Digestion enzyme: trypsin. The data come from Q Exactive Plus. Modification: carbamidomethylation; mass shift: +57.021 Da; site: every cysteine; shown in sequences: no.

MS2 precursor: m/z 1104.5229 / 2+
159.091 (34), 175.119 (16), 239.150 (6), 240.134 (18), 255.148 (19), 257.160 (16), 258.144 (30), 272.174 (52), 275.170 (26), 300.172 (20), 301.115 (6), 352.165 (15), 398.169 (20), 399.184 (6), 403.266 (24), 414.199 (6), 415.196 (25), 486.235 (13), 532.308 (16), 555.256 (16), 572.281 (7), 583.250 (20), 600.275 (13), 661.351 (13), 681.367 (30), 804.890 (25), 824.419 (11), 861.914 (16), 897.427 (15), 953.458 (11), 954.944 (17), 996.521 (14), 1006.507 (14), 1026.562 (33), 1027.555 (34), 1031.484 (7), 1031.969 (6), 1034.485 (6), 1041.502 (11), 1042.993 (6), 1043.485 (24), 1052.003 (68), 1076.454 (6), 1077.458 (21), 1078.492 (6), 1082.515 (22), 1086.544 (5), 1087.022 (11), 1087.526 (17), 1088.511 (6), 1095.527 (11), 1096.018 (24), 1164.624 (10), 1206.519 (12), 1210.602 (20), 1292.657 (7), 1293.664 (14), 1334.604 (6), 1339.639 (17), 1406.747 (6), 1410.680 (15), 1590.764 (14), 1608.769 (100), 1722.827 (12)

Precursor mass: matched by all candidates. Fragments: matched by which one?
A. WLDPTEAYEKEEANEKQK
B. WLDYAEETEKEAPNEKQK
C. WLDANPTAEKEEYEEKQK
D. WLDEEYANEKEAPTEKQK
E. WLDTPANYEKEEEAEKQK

Best fit: C
b and y ion matches: 8 for A, 8 for B, 21 for C, 8 for D and 9 for E.

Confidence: high, 99%
Matched peaks:
159.091 W immonium
257.160 y2-H2O
258.144 y2-NH3
272.174 a2
275.170 y2
300.172 b2
301.115 int DAN
398.169 int DANP
403.266 y3
414.199 int LDAN
415.196 b3
486.235 b4
532.308 y4
555.256 b10-NH3++
572.281 a5
583.250 b5-NH3
600.275 b5
661.351 y5
804.890 y13++
824.419 y6
861.914 y14++
897.427 y15++
953.458 y7
954.944 y16++
1031.484 b17++
1082.515 y8
1095.527 prec-H2O++
1096.018 prec-NH3++
1210.602 y9
1339.639 y10
1410.680 y11
1590.764 y13-H2O
1608.769 y13
1722.827 y14